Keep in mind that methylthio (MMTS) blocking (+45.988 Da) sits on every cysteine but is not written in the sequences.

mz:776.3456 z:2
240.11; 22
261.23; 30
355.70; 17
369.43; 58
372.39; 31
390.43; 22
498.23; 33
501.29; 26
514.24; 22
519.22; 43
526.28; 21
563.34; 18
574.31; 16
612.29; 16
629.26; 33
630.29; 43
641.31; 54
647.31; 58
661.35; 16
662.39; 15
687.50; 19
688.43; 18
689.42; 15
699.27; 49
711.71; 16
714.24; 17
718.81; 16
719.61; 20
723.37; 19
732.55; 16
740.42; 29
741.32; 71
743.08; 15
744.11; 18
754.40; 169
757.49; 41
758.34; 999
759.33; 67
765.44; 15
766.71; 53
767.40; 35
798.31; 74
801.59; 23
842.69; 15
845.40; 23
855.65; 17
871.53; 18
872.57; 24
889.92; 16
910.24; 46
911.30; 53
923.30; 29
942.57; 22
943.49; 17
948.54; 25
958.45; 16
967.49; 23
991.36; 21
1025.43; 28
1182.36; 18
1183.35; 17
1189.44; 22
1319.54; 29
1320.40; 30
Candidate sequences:
- [-17.0265]-QSWEQGVIDYMGR (very strong)
Modified residues: cyclisation to pyroglutamate on the N-terminus | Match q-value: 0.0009 | Protein match: glycogenin glucosyltransferase (BEMITA_LOCUS7744, A0A9P0G568) | Residues whose order the peaks leave open: Q1-E4, Q5-G6, G12-R13
Ions assigned:
ion	m/z
b4	514.24
y4	526.28
y5	641.31
b6	699.27
y6	754.40
parent-H2O++	767.40
b7	798.31
b8	911.30
b10	1189.44
b11	1320.40

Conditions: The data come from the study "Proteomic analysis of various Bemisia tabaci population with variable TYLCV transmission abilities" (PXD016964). The sample derives from Bemisia tabaci. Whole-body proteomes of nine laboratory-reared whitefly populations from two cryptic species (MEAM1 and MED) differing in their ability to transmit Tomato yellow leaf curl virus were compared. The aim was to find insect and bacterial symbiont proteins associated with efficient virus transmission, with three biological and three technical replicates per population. Recorded for this sample: material: whole adult insects; medium: cotton seedlings. The digesting enzyme was trypsin. The mass spectrometer used for acquisition was LTQ Orbitrap Velos. Fragment masses are of low resolution, good to about 0.5 m/z.